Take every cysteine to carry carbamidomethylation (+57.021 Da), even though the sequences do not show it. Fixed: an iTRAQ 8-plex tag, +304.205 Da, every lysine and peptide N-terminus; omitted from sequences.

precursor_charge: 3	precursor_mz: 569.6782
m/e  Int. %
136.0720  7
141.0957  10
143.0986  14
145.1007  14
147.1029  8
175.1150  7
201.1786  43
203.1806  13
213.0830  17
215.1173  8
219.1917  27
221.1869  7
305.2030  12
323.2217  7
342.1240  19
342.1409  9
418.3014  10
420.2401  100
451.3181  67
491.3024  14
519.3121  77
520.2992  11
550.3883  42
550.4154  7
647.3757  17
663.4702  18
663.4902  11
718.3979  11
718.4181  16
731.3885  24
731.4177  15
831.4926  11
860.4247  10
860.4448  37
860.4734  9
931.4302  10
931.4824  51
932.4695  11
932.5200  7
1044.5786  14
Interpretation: DVPDEAILVK (confident)
PTMs: only the fixed ones; Formula: C63[13C]14H131N17[15N]2O23; Precursor error: +3.0 ppm; Bonds covered: 7 of 9; Measured neutral mass: 1706.013 Da
Identified fragments:
420.2401	b1
519.3121	b2
451.3181	y1
550.3883	y2
731.3885	b4
663.4702	y3
860.4247	b5

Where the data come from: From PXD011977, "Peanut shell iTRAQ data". The sample was obtained from Arachis hypogaea. Sample details: run type: fraction series; material: shell; extract: high-pH reversed-phase peptide fraction; itraq channels: mixed treatment conditions. Protease used: trypsin. Analysis was carried out on TripleTOF 5600.